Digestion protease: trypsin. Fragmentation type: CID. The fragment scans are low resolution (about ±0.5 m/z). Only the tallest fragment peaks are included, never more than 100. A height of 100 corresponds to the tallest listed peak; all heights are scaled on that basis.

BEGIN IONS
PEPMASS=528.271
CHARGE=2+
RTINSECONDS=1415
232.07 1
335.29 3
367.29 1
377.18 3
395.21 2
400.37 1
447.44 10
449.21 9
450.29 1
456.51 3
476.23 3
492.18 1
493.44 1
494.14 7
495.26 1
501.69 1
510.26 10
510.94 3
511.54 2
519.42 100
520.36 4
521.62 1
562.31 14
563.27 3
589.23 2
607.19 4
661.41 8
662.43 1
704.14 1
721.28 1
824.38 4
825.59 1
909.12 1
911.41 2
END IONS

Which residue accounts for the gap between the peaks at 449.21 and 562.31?
The peaks are 113.10 apart, matching leucine or isoleucine (L/I) with residue mass 113.08.

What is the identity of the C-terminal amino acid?
The residue is lysine (K).

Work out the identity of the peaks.
y3 (335.29), y4 (449.21), y5 (562.31), y6 (661.41), y7 (824.38), y8++ (456.51), b4 (395.21), b5 (494.14), b6 (607.19), y8-H2O++ (447.44), b4-H2O (377.18), b5-H2O (476.23), precursor-H2O++ (519.42), y4 isotope (450.29), b5 isotope (495.26), y5 isotope (563.27), y6 isotope (662.43)

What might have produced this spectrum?
SGSYVLNSTK
Certainty: 0.99
Close rivals: nothing close

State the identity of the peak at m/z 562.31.
You are looking at y5 at m/z 562.31, which corresponds to the last 5 residues (LNSTK), charge 1+.

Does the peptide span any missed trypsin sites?
None present.

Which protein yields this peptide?
Elongation factor G (fusA, A0A1M5ZRX4, Butyrivibrio fibrisolvens), residues 348 to 357 (not unique: other genes encoding it, 1).

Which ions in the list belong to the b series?
b4, b5 and b6.